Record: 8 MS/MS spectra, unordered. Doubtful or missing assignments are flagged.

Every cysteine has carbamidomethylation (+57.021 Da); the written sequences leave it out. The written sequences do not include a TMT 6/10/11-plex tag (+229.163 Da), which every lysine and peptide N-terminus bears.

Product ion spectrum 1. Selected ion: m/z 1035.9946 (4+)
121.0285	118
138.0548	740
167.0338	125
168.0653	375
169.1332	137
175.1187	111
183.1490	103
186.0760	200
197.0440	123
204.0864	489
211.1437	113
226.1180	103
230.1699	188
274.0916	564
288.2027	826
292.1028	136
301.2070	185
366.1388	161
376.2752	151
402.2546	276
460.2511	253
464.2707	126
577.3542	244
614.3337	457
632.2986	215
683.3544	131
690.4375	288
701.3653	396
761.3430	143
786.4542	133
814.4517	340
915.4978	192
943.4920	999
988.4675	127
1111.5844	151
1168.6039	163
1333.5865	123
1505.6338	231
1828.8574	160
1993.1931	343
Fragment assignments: none made
Match: unidentified

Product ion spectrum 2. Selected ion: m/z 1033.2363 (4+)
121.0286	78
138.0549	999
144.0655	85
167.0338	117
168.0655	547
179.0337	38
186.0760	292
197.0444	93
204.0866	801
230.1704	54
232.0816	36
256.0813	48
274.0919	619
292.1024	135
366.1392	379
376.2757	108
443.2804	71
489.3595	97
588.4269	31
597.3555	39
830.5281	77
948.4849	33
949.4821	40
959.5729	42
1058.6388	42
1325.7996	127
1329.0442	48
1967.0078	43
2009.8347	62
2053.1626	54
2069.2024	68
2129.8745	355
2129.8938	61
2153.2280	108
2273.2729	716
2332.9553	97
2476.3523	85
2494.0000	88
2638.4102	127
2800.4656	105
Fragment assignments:
y1 376.28
y2 489.36
y3 588.43
y6 830.53
y7 959.57
y8 1058.64
y11 1325.80
oxonium HexNAc fragment 138.05
oxonium HexNAc fragment 144.07
oxonium HexNAc-2H2O 168.07
oxonium HexNAc-H2O 186.08
oxonium HexNAc 204.09
oxonium NeuAc-H2O 274.09
oxonium NeuAc 292.10
oxonium HexHexNAc 366.14
Y1 2273.27
Y2 2476.35
Y3 2638.41
Y4 2800.47
whole tag 230.17
Match: ANTTQPGIVEGGQVLK plus an N-glycan near 2060 Da; its composition is open
Confidence in the match: 90%
Other candidates: nothing close

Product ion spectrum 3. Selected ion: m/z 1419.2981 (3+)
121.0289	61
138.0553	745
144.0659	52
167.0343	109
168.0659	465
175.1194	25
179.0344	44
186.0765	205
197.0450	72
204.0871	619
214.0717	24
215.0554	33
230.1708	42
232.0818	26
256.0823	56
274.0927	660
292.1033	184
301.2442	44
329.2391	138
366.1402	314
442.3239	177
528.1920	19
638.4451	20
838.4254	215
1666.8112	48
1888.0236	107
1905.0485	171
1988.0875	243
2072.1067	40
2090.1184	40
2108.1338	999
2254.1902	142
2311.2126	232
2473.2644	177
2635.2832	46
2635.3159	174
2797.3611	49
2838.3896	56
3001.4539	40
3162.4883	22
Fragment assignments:
y1 175.12
y6 838.43
b1 329.24
b2 442.32
b4 638.45
a1 301.24
oxonium HexNAc fragment 138.06
oxonium HexNAc fragment 144.07
oxonium HexNAc-2H2O 168.07
oxonium HexNAc-H2O 186.08
oxonium HexNAc 204.09
oxonium NeuAc-H2O 274.09
oxonium NeuAc 292.10
oxonium HexHexNAc 366.14
oxonium Hex2HexNAc 528.19
Y0 1905.05
Y1 2108.13
Y1+Fuc 2254.19
Y2 2311.21
Y3 2473.26
Y4 2635.32
Y5 2797.36
whole tag 230.17
Match: VLPVN[Glycan:HexNAc4Hex5Fuc1NeuAc2]VTDYCQLVR
Confidence in the match: 90%
Other candidates: nothing close

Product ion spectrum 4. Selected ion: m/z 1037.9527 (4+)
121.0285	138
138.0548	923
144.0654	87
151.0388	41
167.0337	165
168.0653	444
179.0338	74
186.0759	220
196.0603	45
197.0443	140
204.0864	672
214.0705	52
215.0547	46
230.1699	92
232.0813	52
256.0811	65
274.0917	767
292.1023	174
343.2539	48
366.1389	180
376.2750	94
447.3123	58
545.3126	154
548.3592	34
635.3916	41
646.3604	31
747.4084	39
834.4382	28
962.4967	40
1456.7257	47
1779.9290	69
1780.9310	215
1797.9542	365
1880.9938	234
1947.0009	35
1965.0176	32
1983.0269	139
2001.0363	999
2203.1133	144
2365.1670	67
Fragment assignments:
y1 376.28
y2 447.31
y3 548.36
y4 635.39
b1 343.25
b3 545.31
b4 646.36
b5 747.41
b6 834.44
b7 962.50
oxonium HexNAc fragment 138.05
oxonium HexNAc fragment 144.07
oxonium HexNAc-2H2O 168.07
oxonium HexNAc-H2O 186.08
oxonium HexNAc 204.09
oxonium NeuAc-H2O 274.09
oxonium NeuAc 292.10
oxonium HexHexNAc 366.14
Y0 1797.95
Y1 2001.04
whole tag 230.17
Match: LSDTTSQSN[Glycan:HexNAc4Hex5Fuc1NeuAc2]STAK
Confidence in the match: 90%
Other candidates: nothing close

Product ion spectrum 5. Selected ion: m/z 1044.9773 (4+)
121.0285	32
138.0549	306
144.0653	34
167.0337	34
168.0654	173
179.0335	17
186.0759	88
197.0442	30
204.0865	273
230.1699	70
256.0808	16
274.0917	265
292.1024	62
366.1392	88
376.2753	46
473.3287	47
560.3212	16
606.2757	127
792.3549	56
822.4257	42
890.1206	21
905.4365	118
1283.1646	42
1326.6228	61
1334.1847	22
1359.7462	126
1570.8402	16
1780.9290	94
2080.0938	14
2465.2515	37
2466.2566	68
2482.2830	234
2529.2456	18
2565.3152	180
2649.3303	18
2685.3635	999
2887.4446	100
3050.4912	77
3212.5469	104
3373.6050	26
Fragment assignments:
y1 376.28
b3 606.28
b4 792.35
b5 905.44
b7 1359.75
b9 1570.84
oxonium HexNAc fragment 138.05
oxonium HexNAc fragment 144.07
oxonium HexNAc-2H2O 168.07
oxonium HexNAc-H2O 186.08
oxonium HexNAc 204.09
oxonium NeuAc-H2O 274.09
oxonium NeuAc 292.10
oxonium HexHexNAc 366.14
Y0 2482.28
Y1 2685.36
Y3 3050.49
Y4 3212.55
whole tag 230.17
Match: TCDWLPKPNMSASCK, glycosylated (about 1695 Da of glycan, composition uncertain)
Confidence in the match: 90%
Other candidates: nothing close

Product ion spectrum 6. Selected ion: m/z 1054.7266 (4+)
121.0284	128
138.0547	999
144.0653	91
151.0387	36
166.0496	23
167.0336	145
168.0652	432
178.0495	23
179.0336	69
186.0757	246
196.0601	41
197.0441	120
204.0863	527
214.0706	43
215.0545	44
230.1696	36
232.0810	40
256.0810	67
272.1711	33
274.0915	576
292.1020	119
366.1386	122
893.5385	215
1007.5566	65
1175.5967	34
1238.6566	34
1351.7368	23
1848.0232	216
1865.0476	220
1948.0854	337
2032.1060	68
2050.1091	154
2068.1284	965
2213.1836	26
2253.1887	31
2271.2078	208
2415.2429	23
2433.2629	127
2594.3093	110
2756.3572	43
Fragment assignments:
y2 272.17
y5 893.54
y8 1238.66
y9 1351.74
oxonium HexNAc fragment 138.05
oxonium HexNAc fragment 144.07
oxonium HexNAc-2H2O 168.07
oxonium HexNAc-H2O 186.08
oxonium HexNAc 204.09
oxonium HexHexNAc 366.14
Y0 1865.05
Y1 2068.13
Y2 2271.21
Y3 2433.26
whole tag 230.17
Match: GLNLTEDTYKPR plus an N-glycan near 2351 Da; its composition is open
Confidence in the match: 90%
Other candidates: nothing close

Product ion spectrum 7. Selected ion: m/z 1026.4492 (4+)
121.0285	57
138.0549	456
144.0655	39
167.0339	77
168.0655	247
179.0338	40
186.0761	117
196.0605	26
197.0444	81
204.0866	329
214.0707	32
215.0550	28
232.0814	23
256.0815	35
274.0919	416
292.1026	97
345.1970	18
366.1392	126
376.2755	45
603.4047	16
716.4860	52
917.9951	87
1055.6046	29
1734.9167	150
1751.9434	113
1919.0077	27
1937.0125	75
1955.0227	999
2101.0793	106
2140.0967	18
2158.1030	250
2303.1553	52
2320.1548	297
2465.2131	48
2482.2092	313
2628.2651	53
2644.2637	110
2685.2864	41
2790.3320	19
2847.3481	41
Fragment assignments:
y1 376.28
y3 603.40
y4 716.49
y7 1055.60
b1 345.20
oxonium HexNAc fragment 138.05
oxonium HexNAc fragment 144.07
oxonium HexNAc-2H2O 168.07
oxonium HexNAc-H2O 186.08
oxonium HexNAc 204.09
oxonium NeuAc-H2O 274.09
oxonium NeuAc 292.10
oxonium HexHexNAc 366.14
Y0 1751.94
Y1 1955.02
Y1+Fuc 2101.08
Y2 2158.10
Y3 2320.15
Y4 2482.21
Y5 2644.26
Match: DN[Glycan:HexNAc4Hex5Fuc1NeuAc2]HTHSDIQVK
Confidence in the match: 90%
Other candidates: nothing close

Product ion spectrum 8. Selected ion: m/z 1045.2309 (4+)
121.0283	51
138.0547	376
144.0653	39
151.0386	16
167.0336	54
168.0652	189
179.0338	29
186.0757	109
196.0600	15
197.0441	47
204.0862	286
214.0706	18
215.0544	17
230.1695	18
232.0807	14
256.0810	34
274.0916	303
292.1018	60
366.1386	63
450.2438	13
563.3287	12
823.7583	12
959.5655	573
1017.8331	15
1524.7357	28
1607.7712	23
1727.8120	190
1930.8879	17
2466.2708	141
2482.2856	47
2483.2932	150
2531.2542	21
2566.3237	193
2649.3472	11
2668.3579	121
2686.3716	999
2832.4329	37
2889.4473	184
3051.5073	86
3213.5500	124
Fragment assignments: none made
Match: none found

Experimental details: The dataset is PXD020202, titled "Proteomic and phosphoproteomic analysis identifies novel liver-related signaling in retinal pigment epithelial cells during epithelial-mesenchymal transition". Sample from Homo sapiens. Digestion protease: trypsin. Note that the instrument was Q Exactive. Where isotope peaks gave a fragment's charge, it was converted to its singly charged m/z.